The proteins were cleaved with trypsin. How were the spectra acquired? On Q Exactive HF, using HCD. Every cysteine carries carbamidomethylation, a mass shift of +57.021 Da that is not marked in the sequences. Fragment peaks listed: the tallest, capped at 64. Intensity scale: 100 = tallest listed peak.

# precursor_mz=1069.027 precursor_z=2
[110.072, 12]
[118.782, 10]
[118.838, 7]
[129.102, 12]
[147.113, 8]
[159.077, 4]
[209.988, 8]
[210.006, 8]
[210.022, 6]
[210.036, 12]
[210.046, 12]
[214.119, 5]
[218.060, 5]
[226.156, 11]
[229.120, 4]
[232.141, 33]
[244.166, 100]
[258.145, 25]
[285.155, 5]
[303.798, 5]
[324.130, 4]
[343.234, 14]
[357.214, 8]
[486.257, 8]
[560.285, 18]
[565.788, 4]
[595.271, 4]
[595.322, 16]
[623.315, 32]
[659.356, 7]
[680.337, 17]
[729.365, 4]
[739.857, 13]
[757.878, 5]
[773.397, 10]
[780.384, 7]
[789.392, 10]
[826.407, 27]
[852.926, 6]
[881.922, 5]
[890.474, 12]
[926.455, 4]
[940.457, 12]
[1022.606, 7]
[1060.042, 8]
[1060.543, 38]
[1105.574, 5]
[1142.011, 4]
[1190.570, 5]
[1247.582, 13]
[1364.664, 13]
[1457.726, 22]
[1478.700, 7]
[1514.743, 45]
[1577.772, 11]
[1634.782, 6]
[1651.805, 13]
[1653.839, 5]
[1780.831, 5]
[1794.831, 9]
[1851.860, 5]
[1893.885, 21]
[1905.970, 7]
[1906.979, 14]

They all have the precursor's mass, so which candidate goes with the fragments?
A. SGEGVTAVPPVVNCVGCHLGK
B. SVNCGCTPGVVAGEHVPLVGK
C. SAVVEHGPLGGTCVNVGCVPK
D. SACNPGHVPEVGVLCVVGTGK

C, peptide SAVVEHGPLGGTCVNVGCVPK. Matching b and y ions: 1 for A, 1 for B, 32 for C and 2 for D.

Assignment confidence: probable, 90%
Explained peaks: [(110.072, "Imm-H"), (129.102, "y1-H2O"), (147.113, "y1"), (159.077, "b2"), (214.119, "VN internal"), (218.060, "GC internal"), (226.156, "y2-H2O"), (229.120, "VE internal"), (244.166, "y2"), (258.145, "b3"), (324.130, "EHG internal"), (343.234, "y3"), (357.214, "b4"), (486.257, "b5"), (560.285, "y5"), (595.322, "a6"), (623.315, "b6"), (659.356, "y6"), (680.337, "b7"), (729.365, "y14(2+)"), (739.857, "b15(2+)"), (757.878, "y15(2+)"), (773.397, "y7"), (780.384, "b16-H2O(2+)"), (789.392, "b16(2+)"), (826.407, "y16(2+)"), (881.922, "y17-H2O(2+)"), (890.474, "b9"), (940.457, "y18(2+)"), (1105.574, "b12"), (1190.570, "y11"), (1247.582, "y12"), (1364.664, "b14"), (1457.726, "y14"), (1478.700, "b15"), (1514.743, "y15"), (1577.772, "b16"), (1634.782, "b17"), (1651.805, "y16"), (1780.831, "y17"), (1794.831, "b18"), (1893.885, "b19")]